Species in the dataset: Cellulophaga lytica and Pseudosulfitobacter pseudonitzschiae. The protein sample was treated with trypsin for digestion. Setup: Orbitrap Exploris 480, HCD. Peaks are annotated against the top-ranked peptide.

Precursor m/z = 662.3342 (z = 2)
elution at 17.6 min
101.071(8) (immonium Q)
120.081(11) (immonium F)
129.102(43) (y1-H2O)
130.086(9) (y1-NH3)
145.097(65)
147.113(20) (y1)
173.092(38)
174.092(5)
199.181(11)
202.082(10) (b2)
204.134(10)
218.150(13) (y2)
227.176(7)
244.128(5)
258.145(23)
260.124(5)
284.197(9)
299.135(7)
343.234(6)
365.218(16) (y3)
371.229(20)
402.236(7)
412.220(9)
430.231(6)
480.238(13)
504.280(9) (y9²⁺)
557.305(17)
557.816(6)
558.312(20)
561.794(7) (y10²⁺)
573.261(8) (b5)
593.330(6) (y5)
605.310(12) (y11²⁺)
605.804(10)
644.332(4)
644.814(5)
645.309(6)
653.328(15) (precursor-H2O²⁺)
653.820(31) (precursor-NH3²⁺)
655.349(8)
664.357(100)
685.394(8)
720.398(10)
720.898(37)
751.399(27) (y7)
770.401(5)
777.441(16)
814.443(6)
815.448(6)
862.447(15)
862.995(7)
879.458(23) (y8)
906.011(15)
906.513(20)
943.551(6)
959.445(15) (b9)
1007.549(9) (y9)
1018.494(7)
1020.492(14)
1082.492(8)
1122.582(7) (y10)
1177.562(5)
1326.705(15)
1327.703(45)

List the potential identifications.
- NSDKQSALDFAK | 99%
Apparently also in the isolation window: TASGLIIPDTAKEKPQQGK, charge 3, m/z 661.37; its peaks: b2 (173.092); y2 (204.134); b3 (260.124); b5 (430.231); y5 (557.305); y7 (814.443); y12 (1326.705)